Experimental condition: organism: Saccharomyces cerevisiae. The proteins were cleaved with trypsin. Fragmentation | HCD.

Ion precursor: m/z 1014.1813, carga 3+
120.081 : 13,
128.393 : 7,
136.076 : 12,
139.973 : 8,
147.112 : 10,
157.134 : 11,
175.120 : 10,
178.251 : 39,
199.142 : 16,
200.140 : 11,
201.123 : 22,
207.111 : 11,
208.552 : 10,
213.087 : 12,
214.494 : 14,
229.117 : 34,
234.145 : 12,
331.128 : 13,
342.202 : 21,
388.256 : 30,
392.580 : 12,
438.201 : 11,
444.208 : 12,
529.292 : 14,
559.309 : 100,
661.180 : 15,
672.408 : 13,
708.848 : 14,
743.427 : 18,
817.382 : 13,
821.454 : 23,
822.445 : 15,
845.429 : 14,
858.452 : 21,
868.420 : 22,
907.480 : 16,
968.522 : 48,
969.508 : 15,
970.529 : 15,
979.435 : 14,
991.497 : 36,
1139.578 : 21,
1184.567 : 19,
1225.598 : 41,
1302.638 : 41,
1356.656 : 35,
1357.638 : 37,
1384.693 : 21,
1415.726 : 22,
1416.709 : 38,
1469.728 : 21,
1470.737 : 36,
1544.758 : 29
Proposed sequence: EVIFNEIRDDAIELSNDVFGNYVIQK
Confidence: 90%
Molecular formula: C136H210N34O45 | Mass error: +1.0 ppm | Share of listed intensity explained: 29% | Bonds covered: 10 of 25 | Neutral mass: 3039.522 Da | Residues whose order the peaks leave open: E1-V2, F4-I7, R8-A11, L14-V18, G20-V23, I24-Q25
What each peak is:
120.081 : 13 [immonium F],
128.393 : 7 [unassigned],
136.076 : 12 [immonium Y],
139.973 : 8 [unassigned],
147.112 : 10 [y1],
157.134 : 11 [unassigned],
175.120 : 10 [unassigned],
178.251 : 39 [unassigned],
199.142 : 16 [unassigned],
200.140 : 11 [unassigned],
201.123 : 22 [a2],
207.111 : 11 [unassigned],
208.552 : 10 [unassigned],
213.087 : 12 [unassigned],
214.494 : 14 [unassigned],
229.117 : 34 [b2],
234.145 : 12 [unassigned],
331.128 : 13 [unassigned],
342.202 : 21 [b3],
388.256 : 30 [y3],
392.580 : 12 [unassigned],
438.201 : 11 [unassigned],
444.208 : 12 [internal ELSN],
529.292 : 14 [unassigned],
559.309 : 100 [unassigned],
661.180 : 15 [unassigned],
672.408 : 13 [unassigned],
708.848 : 14 [unassigned],
743.427 : 18 [unassigned],
817.382 : 13 [unassigned],
821.454 : 23 [y7],
822.445 : 15 [unassigned],
845.429 : 14 [b7],
858.452 : 21 [unassigned],
868.420 : 22 [unassigned],
907.480 : 16 [unassigned],
968.522 : 48 [y8],
969.508 : 15 [unassigned],
970.529 : 15 [unassigned],
979.435 : 14 [unassigned],
991.497 : 36 [unassigned],
1139.578 : 21 [unassigned],
1184.567 : 19 [unassigned],
1225.598 : 41 [unassigned],
1302.638 : 41 [b11],
1356.656 : 35 [unassigned],
1357.638 : 37 [unassigned],
1384.693 : 21 [unassigned],
1415.726 : 22 [b12],
1416.709 : 38 [unassigned],
1469.728 : 21 [unassigned],
1470.737 : 36 [unassigned],
1544.758 : 29 [b13]